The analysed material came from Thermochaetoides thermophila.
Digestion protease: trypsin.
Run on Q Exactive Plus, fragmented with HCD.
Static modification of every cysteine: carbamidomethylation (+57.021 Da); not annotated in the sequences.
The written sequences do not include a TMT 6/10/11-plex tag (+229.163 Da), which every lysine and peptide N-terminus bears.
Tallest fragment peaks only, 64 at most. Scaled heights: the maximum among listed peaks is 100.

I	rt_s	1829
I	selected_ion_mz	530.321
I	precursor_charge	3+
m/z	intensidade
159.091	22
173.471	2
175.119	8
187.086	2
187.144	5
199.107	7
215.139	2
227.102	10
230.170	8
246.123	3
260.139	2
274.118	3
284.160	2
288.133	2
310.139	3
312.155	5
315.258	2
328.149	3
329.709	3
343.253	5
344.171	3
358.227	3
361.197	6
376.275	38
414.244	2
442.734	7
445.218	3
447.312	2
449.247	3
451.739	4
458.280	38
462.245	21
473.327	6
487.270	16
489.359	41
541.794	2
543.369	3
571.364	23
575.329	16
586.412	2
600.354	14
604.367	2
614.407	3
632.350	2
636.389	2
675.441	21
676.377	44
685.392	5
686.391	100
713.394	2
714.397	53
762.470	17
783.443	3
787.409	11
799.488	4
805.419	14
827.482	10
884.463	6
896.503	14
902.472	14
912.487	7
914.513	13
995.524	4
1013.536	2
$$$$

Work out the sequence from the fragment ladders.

The uncharged mass of the precursor at m/z 530.321 (3+) is 1587.941 Da.

y fragments, read from the C-terminus, starting with one water and one proton (19.018):
y1 376.275: +357.257 = K(+229.16)
y2 489.359: +113.084 = L/I
y3 675.441: +186.082 = W
y4 762.470: +87.029 = S
End of the y ladder to MH+: 826.48 = a gap, left open

From the N-terminus, the b series, with one proton (1.007) as its origin:
b1 358.227: +357.220 = Q with the terminal +229.16
b2 487.270: +129.043 = E
b3 600.354: +113.084 = L/I
b4 714.397: +114.043 = N
b5 827.482: +113.085 = L/I
b6 914.513: +87.031 = S
Gap from the last b ion to MH+ - H2O: 656.42 = a gap, left open

Record: peptide QELNISWLK, matched; mass 1587.939 Da, calculated. Telling L from I takes more than these masses.

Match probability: 99%
Peak annotations: y1 376.275, y2 489.359, y3 675.441, y4 762.470, b1 358.227, b2 487.270, b3 600.354, b4 714.397, b5 827.482, b6 914.513, y3-17^2 329.709, b6-18 896.503, a5 799.488, imm. W 159.091, cleaved tag 230.170
Probably mixed in: LDIDPETITWR, 3+, precursor 529.96. Ions: y1 175.119, y2 361.197, b2 458.280, y3 462.245, b3 571.364, y4 575.329, y5 676.377, b4 686.391, b5 783.443, y6 805.419, y7 902.472, b6 912.487, b7 1013.536